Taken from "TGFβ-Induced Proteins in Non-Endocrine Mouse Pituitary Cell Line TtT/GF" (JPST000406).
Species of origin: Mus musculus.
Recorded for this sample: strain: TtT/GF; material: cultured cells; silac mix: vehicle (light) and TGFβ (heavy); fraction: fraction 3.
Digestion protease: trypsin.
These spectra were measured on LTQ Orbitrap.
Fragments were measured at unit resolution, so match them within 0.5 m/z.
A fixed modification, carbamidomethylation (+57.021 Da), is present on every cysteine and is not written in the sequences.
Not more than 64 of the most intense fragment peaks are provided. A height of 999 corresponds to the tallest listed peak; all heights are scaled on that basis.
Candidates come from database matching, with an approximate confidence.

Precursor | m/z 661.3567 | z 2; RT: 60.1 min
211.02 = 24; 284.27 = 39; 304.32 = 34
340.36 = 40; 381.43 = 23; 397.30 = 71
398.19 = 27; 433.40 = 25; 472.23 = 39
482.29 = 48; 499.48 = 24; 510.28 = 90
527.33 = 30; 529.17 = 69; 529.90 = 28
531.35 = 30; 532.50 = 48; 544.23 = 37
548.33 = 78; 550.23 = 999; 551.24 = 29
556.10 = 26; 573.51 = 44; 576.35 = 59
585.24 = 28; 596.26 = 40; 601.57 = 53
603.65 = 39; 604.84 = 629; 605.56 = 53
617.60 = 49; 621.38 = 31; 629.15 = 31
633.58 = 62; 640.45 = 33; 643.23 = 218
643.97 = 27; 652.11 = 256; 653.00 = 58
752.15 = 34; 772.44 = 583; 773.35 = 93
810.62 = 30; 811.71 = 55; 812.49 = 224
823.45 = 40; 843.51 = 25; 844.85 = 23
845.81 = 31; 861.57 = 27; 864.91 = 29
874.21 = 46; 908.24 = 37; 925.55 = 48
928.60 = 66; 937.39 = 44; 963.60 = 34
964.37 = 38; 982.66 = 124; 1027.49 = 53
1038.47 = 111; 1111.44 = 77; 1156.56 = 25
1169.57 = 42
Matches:
1) IPEGLFDPSNVK(+6) [99%]
Modifications: a heavy SILAC label on K12 | Formula: C54[13C]6H94N14O19 | Intensity explained: 59% | Bonds covered: 6 of 11 | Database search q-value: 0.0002 | Observed mass: 1320.699 Da | Residues whose order the peaks leave open: P2-E3, F6-D7, P8-V11
What each peak is: 340.36 -> b3, 397.30 -> b4, 482.29 -> a5, 510.28 -> b5, 550.23 -> y5, 551.24 -> y5 isotope, 604.84 -> y11(2+), 652.11 -> prec-18(2+), 772.44 -> b7, 773.35 -> b7 isotope, 812.49 -> y7, 925.55 -> y8, 982.66 -> y9, 1169.57 -> b11